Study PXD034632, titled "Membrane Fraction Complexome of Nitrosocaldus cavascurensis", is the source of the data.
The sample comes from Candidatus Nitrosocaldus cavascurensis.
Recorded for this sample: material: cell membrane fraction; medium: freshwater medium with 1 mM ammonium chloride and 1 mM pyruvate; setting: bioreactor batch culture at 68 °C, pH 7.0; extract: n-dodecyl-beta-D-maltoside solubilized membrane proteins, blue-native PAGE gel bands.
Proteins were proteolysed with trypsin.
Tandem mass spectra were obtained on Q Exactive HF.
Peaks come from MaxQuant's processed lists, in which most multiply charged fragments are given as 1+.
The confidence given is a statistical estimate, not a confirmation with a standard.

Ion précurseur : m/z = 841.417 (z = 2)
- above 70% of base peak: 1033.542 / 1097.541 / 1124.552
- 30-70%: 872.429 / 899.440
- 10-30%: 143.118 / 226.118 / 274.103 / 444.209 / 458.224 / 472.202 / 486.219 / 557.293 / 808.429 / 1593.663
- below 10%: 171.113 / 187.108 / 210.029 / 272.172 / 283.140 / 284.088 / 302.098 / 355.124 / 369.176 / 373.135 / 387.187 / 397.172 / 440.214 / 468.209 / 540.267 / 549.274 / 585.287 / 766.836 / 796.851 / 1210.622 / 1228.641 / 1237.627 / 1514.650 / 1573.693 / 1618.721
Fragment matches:
272.17  y2
872.43  y7
1097.54  y9
549.27  y9^2+
1210.62  y10
171.11  b2
472.20  b5
585.29  b6
808.43  y7-64
1033.54  y9-64
540.27  y9-18^2+
143.12  a2
444.21  a5
557.29  a6
284.09  int. S(fo)GE-18
302.10  int. S(fo)GE
Call: AVS(fo)GELPQPQVEM(ox)PR, long shot, 35%
Neutral mass: 1680.819 Da